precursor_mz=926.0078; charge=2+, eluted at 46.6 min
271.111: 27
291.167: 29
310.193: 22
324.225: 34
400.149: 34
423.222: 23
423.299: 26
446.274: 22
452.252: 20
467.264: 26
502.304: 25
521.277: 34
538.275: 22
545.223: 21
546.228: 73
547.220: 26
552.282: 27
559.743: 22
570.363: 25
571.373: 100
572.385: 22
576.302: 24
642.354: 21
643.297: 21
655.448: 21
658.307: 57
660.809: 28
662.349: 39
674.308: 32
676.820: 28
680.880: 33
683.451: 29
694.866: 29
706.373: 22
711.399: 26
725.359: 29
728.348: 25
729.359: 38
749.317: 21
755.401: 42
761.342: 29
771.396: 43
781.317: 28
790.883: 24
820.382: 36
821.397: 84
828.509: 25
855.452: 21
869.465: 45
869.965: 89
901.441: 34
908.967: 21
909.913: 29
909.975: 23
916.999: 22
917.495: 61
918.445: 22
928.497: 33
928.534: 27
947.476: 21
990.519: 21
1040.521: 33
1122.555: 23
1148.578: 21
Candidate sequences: {"IPLVFLQDVTGFMVGSK": 0.99}
Monoisotopic mass: 1850.0012 Da
Precursor error: -0.1 ppm
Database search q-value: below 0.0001
Neutral mass: 1850.001 Da
Stretches of unproven order: P2-L3, D8-T10, G11-F12, M13-V14, G15-K17
Explained peaks: 869.965 -> y16²⁺ iso1, 917.495 -> p-NH3²⁺, 869.465 -> y16²⁺, 755.401 -> y14-H2O²⁺, 324.225 -> b3, 521.277 -> y5, 1040.521 -> y10, 683.451 -> b6, 725.359 -> y7, 291.167 -> y3, 423.299 -> b4, 570.363 -> b5, 916.999 -> p-H2O²⁺

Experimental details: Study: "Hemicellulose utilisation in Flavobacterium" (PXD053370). Source organism: Flavobacterium sp. F52. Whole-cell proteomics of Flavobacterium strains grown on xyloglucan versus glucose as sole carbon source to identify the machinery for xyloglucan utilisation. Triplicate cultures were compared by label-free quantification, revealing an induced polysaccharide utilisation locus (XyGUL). Sample details: strain: DSM2064 (UW101); material: whole cells; medium: minimal A medium with xyloglucan. The sample was digested using trypsin. The instrument used was Orbitrap Fusion.